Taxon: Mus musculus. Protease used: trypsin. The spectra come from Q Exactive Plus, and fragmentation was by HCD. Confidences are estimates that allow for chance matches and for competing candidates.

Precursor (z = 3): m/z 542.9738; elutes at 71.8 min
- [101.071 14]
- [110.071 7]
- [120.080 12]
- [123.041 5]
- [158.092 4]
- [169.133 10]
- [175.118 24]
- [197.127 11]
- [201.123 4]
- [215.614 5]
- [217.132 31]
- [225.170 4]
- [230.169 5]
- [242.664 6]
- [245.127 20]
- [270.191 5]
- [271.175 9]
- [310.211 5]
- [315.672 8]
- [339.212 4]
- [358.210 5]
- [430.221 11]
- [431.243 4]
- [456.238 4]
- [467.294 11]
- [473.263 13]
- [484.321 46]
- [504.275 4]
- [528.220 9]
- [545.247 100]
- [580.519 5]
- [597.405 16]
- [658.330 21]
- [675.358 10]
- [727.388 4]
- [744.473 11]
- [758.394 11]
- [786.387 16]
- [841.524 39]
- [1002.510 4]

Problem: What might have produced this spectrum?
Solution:
#1 RLC[Carbamidomethyl]DIQPFLPVLR	99%

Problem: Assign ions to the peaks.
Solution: 545.25 b4, 484.32 y4, 841.52 y7, 217.13 PF-CO internal, 175.12 y1, 658.33 b5, 245.13 PF internal, 597.41 y5, 786.39 b6, 101.07 imm. Q, 120.08 imm. F, 467.29 y4-NH3, 758.39 a6, 197.13 PV internal, 744.47 y6, 430.22 b3, 169.13 PV-CO internal, 271.18 y2-NH3, 528.22 b4-NH3, 242.66 y4²⁺, 215.61 b3²⁺, 270.19 b2, 310.21 LPV internal, 358.21 PFL internal, 158.09 y1-NH3, 727.39 y12-NH3²⁺

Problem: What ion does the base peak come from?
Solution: m/z 545.247 is assigned as b4, that is, the first 4 residues (RLCD), charge 1+.

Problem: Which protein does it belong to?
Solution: Phosphatidylinositol 4,5-bisphosphate 3-kinase catalytic subunit delta isoform (Pik3cd, O35904), residues 88 to 100; the same sequence is also encoded elsewhere (other genes: 1).